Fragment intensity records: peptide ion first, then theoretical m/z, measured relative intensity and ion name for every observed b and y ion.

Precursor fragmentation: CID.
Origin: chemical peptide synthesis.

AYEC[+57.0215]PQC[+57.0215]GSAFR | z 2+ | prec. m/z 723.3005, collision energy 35
235.108 7 b2+
322.187 6 y2+
364.150 8 b3+
393.224 9 y3+
413.187 2 y7++
461.714 17 y8++
480.257 5 y4+
524.181 18 b4+
537.278 20 y5+
541.729 35 y9++
606.250 24 y10++
621.234 5 b5+
687.782 9 y11++
697.309 20 y6+
749.292 7 b6+
825.367 5 y7+
909.323 8 b7+
922.420 100 y8+
966.344 8 b8+
1053.376 9 b9+
1082.451 37 y9+
1124.414 7 b10+
1211.493 7 y10+
1271.482 6 b11+

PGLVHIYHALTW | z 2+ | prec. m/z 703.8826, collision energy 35
205.097 2 y1+
268.166 7 b3+
306.145 22 y2+
367.234 7 b4+
419.229 2 y3+
459.253 11 b8++
490.266 2 y4+
494.772 43 b9++
504.293 12 b5+
520.769 1 y8++
551.314 51 b10++
570.303 1 y9++
601.838 100 b11++
617.377 23 b6+
627.325 12 y5+
655.356 2 y11++
780.440 15 b7+
790.388 17 y6+
903.472 9 y7+
917.499 23 b8+
988.536 20 b9+
1040.531 20 y8+
1101.620 56 b10+
1139.600 4 y9+
1202.668 5 b11+

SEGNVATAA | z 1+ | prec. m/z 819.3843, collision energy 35
388.146 3 b4+
432.245 4 y5+
487.215 27 b5+
558.252 29 b6+
603.310 7 y7+
659.299 35 b7+
730.337 100 b8+